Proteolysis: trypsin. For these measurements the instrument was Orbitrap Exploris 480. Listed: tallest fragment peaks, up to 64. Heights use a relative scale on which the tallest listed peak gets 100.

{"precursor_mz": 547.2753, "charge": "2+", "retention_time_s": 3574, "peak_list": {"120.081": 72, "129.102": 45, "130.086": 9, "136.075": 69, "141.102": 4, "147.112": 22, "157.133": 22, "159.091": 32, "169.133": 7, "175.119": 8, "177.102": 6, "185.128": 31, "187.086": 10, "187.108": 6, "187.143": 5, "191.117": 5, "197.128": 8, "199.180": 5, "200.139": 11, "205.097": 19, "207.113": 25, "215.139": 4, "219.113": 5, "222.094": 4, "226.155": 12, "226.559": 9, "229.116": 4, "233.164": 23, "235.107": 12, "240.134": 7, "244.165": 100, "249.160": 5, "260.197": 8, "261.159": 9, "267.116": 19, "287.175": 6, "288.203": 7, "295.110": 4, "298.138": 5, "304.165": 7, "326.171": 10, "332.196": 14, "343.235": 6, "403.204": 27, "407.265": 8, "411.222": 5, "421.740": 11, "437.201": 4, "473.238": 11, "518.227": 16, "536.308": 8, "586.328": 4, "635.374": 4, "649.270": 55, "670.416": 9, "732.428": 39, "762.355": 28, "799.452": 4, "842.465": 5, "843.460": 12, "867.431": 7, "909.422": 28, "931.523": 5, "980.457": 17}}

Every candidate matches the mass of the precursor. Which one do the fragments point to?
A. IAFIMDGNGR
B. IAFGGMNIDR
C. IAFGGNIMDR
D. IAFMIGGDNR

Option A.

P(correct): 99%
Assigned peaks: 120.081 -> F immonium; 649.270 -> y6; 185.128 -> b2; 762.355 -> y7; 909.422 -> y8; 403.204 -> y4; 157.133 -> a2; 980.457 -> y9; 518.227 -> y5; 332.196 -> b3; 175.119 -> y1